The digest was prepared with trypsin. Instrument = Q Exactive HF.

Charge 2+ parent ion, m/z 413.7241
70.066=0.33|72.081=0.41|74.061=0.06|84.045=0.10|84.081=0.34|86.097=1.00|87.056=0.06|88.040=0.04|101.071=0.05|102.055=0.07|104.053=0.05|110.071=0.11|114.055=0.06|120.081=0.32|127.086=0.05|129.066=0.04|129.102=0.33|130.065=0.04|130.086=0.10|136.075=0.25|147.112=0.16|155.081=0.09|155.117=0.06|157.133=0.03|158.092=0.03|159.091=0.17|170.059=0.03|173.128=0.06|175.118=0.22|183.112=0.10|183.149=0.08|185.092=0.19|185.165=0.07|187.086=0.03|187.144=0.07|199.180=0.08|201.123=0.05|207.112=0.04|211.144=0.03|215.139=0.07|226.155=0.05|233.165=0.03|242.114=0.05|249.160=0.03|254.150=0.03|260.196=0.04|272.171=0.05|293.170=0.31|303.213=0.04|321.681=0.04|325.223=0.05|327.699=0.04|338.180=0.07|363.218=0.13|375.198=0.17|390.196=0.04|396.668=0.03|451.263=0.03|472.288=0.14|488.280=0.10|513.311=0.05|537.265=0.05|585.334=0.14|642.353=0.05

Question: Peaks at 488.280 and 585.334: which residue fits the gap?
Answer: Peak-to-peak difference 97.054; matches proline (P), residue mass 97.053.

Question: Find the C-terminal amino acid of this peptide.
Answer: Residue: arginine (R).

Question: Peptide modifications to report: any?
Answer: Yes. Mods: acetylation on the N-terminus.

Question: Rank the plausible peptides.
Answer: {"(+42.01)-AAGPIAER": "99%"}

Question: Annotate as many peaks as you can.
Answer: imm P 70.066 | imm E-H2O 84.045 | imm L/I 86.097 | imm E 102.055 | b1 114.055 | y1-NH3 158.092 | y1 175.118 | b2 185.092 | b3 242.114 | y5++ 293.170 | y6++ 321.681 | y3 375.198 | y4 488.280 | y5 585.334 | y6 642.353

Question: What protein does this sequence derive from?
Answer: Splicing factor 3B subunit 4 (A0A7M7H394), residues 2 to 9.

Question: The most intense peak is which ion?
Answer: m/z 86.097 is assigned as imm L/I, that is, the immonium ion of leucine or isoleucine.

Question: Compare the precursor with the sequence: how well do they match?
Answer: Theory gives m/z 413.7245; the error is then -1.0 ppm.